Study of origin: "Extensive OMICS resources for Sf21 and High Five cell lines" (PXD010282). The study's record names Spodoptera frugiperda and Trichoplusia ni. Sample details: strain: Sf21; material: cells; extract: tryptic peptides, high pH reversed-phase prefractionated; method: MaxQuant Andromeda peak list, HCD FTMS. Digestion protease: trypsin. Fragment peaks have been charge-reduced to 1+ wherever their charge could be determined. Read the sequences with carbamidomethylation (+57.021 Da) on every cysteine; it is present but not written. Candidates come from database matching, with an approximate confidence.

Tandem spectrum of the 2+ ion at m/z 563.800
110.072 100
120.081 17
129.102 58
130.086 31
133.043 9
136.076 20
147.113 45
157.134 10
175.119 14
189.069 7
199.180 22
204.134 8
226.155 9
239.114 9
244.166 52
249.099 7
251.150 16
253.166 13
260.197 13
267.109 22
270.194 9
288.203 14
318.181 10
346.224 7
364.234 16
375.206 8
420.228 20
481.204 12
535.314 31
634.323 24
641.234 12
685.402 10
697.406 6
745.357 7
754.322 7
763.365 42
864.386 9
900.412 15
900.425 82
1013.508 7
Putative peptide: LLHEVDCLK
Assignment confidence: near certain
PTMs: only the fixed ones
Molecular formula: C49H83N13O15S
Explained intensity: 66%
Precursor neutral mass: 1125.585 Da
Peak assignments:
110.072 100 immonium H
120.081 17 none
129.102 58 y1-H2O
130.086 31 y1-NH3
133.043 9 immonium C(cam)
136.076 20 none
147.113 45 y1
157.134 10 none
175.119 14 none
189.069 7 none
199.180 22 a2
204.134 8 none
226.155 9 none
239.114 9 int. HE-CO
244.166 52 none
249.099 7 int. HE-H2O
251.150 16 int. LH
253.166 13 none
260.197 13 y2
267.109 22 int. HE
270.194 9 none
288.203 14 none
318.181 10 none
346.224 7 b3-H2O
364.234 16 b3
375.206 8 none
420.228 20 y3
481.204 12 int. HEVD
535.314 31 none
634.323 24 y5
641.234 12 none
685.402 10 none
697.406 6 none
745.357 7 y6-H2O
754.322 7 none
763.365 42 y6
864.386 9 none
900.412 15 none
900.425 82 y7
1013.508 7 y8